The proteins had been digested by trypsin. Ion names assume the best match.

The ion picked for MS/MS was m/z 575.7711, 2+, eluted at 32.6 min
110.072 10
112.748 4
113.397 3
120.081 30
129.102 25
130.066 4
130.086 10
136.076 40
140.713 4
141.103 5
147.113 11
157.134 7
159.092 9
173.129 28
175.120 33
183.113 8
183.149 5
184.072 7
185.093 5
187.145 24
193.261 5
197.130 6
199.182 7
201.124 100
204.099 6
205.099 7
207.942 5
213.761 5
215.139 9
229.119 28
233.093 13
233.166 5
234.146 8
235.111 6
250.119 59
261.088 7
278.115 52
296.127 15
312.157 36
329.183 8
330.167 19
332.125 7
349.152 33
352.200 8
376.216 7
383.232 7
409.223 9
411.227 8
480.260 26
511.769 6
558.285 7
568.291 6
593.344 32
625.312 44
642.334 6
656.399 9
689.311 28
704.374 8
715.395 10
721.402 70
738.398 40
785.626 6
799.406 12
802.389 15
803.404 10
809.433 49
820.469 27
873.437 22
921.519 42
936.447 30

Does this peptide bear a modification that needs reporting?
Yes, it carries oxidation on M8.

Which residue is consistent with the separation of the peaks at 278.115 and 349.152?
The gap amounts to 71.037; the matching residue is alanine (A) at residue mass 71.037.

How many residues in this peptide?
Peptide length = 9 residues.

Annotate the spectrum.
y1 +R 175.12
y5 689.31
y6 +L 802.39
y7 +A 873.44
b2 +NY 278.12
b3 +A 349.15
y4-CH4SO 568.29
y5-CH4SO 625.31
y6-CH4SO 738.40
y7-CH4SO 809.43
b2-NH3 261.09
b3-NH3 332.13
a2 250.12
imm. F 120.08
imm. Y 136.08

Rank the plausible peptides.
NYALGFYM(ox)R, probability 98%
Likely co-fragmented peptide: DITVQIAYAR [z=2] - b2 229.12, b3 330.17, y3 409.22, y4 480.26, y5 593.34, y6 721.40, y7 820.47, y8 921.52